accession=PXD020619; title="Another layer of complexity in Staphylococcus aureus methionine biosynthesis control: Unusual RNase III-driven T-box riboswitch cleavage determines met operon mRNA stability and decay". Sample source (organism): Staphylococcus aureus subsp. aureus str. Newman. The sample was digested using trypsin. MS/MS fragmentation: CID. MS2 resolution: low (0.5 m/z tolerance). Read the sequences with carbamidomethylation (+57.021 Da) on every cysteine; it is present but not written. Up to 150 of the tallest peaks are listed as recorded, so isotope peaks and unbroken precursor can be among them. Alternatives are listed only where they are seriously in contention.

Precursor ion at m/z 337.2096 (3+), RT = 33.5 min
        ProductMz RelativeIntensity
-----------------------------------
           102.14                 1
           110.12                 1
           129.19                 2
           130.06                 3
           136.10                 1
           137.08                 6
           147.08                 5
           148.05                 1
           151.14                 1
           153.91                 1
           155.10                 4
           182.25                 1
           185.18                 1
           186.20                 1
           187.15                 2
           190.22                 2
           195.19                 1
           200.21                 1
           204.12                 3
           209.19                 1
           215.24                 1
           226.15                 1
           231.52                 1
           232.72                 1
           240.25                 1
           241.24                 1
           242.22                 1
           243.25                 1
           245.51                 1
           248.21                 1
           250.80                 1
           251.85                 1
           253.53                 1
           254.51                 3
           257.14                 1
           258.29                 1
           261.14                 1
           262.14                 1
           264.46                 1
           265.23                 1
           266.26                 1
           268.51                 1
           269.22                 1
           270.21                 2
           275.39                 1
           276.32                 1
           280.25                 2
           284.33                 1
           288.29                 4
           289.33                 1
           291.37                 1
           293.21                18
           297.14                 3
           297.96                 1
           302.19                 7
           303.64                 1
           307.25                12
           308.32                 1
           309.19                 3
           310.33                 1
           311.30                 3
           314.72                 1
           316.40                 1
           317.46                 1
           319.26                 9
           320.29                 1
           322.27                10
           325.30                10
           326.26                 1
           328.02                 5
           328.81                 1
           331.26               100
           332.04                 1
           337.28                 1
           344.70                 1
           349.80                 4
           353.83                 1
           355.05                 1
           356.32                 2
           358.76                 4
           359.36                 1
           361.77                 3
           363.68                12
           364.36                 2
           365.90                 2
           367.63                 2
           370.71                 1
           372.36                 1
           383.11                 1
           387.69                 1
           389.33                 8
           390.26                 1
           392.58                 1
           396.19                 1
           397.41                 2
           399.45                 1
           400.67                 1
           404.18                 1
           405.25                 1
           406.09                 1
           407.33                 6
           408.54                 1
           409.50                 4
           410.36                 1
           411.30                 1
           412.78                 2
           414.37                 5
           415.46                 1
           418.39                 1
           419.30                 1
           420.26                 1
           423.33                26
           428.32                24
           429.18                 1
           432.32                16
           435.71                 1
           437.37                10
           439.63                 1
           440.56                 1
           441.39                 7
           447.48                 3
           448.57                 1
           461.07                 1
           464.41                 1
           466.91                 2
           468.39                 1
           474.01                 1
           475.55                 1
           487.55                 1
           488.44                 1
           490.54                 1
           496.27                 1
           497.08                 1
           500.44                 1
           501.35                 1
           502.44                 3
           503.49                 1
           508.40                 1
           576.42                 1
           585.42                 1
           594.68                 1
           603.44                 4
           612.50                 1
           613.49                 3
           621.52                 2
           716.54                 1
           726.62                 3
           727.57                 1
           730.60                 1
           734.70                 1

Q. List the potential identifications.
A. RLHTILEK
How sure: 0.98

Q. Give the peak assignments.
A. 147.08 = y_1 | 293.21 = y_5-H2O++ | 311.30 = b_5++ | 331.26 = parent-H2O+++ | 407.33 = b_3 | 423.33 = b_7-H2O++ | 432.32 = b_7++ | 502.44 = y_4 | 503.49 = y_4 iso1